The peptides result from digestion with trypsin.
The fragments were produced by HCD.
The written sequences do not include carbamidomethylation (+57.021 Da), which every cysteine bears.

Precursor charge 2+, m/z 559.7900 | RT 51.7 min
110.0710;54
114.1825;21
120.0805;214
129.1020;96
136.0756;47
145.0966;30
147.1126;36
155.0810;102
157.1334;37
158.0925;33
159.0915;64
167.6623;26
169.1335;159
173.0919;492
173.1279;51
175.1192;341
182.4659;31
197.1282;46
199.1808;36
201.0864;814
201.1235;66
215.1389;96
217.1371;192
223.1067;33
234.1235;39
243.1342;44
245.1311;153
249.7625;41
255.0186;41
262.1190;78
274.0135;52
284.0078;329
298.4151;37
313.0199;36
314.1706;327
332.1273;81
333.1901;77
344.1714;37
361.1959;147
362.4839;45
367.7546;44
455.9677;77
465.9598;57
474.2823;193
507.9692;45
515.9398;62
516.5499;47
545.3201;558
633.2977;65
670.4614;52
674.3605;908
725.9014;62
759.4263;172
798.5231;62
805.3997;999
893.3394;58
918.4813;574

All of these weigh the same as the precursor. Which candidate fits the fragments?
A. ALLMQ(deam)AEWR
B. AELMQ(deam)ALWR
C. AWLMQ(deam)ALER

Answer B: AELMQ(deam)ALWR.

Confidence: 90%
Ions assigned:
158.0925 y1-NH3
159.0915 immonium W
173.0919 a2
175.1192 y1
201.0864 b2
215.1389 internal EL-CO
217.1371 internal LM-CO
243.1342 internal EL
245.1311 internal LM
314.1706 b3
332.1273 internal MQ(deam)A
344.1714 y2-NH3
361.1959 y2
474.2823 y3
545.3201 y4
674.3605 y5
805.3997 y6
918.4813 y7